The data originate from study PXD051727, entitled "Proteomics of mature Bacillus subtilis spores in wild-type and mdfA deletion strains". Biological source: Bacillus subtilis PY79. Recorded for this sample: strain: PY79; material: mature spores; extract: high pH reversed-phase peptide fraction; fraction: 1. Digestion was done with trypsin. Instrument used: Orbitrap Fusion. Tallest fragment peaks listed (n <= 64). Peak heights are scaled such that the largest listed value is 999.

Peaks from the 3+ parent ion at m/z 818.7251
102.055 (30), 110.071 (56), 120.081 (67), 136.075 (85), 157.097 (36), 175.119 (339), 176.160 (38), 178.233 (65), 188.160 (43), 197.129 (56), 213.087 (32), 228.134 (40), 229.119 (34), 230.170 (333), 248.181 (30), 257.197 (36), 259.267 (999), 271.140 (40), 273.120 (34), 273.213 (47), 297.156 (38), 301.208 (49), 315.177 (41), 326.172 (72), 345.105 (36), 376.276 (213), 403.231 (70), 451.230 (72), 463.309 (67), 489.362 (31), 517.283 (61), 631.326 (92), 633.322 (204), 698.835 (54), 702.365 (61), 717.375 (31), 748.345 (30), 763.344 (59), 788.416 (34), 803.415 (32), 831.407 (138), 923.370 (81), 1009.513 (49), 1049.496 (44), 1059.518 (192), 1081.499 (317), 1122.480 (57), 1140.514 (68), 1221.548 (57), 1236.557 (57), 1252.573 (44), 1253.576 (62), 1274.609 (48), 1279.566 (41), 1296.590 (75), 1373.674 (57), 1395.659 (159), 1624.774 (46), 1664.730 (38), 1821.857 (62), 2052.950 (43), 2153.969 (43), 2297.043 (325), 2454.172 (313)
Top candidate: (+229.16)-ASENAEIDVPQAMVDTELDR plus a sodium ion in place of a proton (+21.982 Da), site not determined - 0.90
Protein: Trigger factor (tig, P80698)
Matched peaks: 102.055 imm. E | 175.119 y1 | 230.170 cleaved tag | 273.120 y2-17 | 273.213 a1 | 297.156 PQA internal | 301.208 b1 | 403.231 y3 | 517.283 b3 | 631.326 b4 | 633.322 y5 | 702.365 b5 | 748.345 y6 | 803.415 a6 | 831.407 b6 | 1049.496 y9 | 1081.499 b8 | 1274.609 y11 | 1373.674 y12 | 1821.857 b15 | 2153.969 y19 | 2454.172 precursor